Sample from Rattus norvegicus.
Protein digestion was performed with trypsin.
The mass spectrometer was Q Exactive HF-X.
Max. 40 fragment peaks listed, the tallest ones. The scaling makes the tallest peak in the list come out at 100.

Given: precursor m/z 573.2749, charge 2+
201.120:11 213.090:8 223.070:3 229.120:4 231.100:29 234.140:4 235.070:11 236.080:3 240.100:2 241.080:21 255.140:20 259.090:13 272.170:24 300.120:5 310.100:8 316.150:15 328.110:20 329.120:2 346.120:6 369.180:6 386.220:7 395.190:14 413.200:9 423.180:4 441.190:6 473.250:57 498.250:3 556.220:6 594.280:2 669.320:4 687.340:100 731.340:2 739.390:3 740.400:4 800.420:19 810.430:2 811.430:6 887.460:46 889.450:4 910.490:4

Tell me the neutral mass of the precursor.
(m/z − 1.00728) × 2 = 1144.535 Da.

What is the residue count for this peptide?
It has 10 residues.

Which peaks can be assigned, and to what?
272.170 (y2), 386.220 (y3), 473.250 (y4), 687.340 (y6), 800.420 (y7), 887.460 (y8), 259.090 (b2), 346.120 (b3), 669.320 (y6-H2O), 241.080 (b2-H2O), 328.110 (b3-H2O), 441.190 (b4-H2O), 556.220 (b5-H2O), 231.100 (a2), 316.150 (SLD internal)

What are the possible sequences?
{"EESLDVSNPR": "99%"}

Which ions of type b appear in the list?
b2 and b3.

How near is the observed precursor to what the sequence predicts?
Compared with the calculated m/z (573.2753), the error amounts to -0.7 ppm.

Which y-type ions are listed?
y2, y3, y4, y6, y7 and y8.